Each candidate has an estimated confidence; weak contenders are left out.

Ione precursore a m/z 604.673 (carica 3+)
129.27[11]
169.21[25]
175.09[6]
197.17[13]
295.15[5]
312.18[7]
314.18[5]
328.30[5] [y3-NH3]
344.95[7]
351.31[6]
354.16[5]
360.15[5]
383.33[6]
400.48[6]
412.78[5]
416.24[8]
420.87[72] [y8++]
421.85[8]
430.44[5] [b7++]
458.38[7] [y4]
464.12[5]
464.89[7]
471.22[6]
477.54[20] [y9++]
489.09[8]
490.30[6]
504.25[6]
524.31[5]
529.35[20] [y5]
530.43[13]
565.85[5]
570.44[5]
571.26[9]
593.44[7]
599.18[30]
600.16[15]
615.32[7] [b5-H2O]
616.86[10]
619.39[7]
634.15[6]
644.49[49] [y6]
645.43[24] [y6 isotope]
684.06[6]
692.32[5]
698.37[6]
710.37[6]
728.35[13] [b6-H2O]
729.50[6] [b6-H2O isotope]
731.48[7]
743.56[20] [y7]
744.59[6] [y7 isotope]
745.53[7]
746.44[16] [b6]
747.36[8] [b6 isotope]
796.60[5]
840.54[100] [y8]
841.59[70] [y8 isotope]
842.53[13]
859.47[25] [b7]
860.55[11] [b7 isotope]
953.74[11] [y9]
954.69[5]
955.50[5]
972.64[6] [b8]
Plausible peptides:
- EKNC[Carbamidomethyl]TIILPVDALVAR (99%)
Mods: carbamidomethylation on C4 | Molecular formula: C79H138N22O24S | Backbone bonds with an ion: 7 of 15 | Protein match: Phosphoglycerate kinase (pgk, A9W5A7) | Residues: 257-272

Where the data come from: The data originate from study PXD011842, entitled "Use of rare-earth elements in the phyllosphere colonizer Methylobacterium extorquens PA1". Source species: Methylorubrum extorquens PA1. Recorded for this sample: strain: PA1; material: bacterial cells; setting: in planta (Arabidopsis thaliana phyllosphere). Digestion: trypsin. For these measurements the instrument was Orbitrap Fusion and fragmentation was done by HCD. MS2 resolution: low (0.5 m/z tolerance).